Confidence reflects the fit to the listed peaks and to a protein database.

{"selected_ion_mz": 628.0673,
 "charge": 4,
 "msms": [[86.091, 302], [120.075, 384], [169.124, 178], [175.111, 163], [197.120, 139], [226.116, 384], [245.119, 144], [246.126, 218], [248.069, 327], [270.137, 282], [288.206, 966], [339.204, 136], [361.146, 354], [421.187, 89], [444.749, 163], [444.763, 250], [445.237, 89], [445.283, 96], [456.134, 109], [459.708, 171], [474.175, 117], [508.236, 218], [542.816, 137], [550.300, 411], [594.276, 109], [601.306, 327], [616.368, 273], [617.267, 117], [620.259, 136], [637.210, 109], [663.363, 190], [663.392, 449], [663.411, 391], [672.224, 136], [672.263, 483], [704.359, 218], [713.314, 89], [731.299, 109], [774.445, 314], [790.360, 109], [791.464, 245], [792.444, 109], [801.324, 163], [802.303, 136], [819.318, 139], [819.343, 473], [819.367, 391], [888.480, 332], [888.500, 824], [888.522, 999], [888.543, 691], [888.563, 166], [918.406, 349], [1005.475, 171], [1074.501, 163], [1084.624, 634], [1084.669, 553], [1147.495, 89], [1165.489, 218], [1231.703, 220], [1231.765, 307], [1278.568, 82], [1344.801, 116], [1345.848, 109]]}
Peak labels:
288.206 → y2 +LR
550.300 → y4 +FD
663.392 → y5 +L
791.464 → y6 +Q
888.500 → y7 +P
444.749 → y7^2+
1084.624 → y9 +PV
542.816 → y9^2+
1231.703 → y10 +F
616.368 → y10^2+
1344.801 → y11 +I
672.263 → b7
819.318 → b8 +F
918.406 → b9 +V
1005.475 → b10 +S
1165.489 → b11 +C[Carbamidomethyl]
1278.568 → b12 +I
774.445 → y6-NH3
801.324 → b8-H2O
802.303 → b8-NH3
1147.495 → b11-H2O
339.204 → internal PQL
601.306 → internal PQLFD
Likeliest peptide: AQGQDGDFVSC[Carbamidomethyl]IFPVPQLFDLR, 0.99
Theoretical neutral mass: 2508.2107 Da
Explained intensity: 41%
Backbone bonds with an ion: 12 of 21
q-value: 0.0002
Organism: Homo sapiens
Stretches of unproven order: A1-D7, P14-V15, F19-D20, L21-R22

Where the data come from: Sample organism: Homo sapiens. Recorded for this sample: strain: TIG-120; material: dermal fibroblast cells. Enzyme used for proteolysis: trypsin. Data acquired on TripleTOF 5600.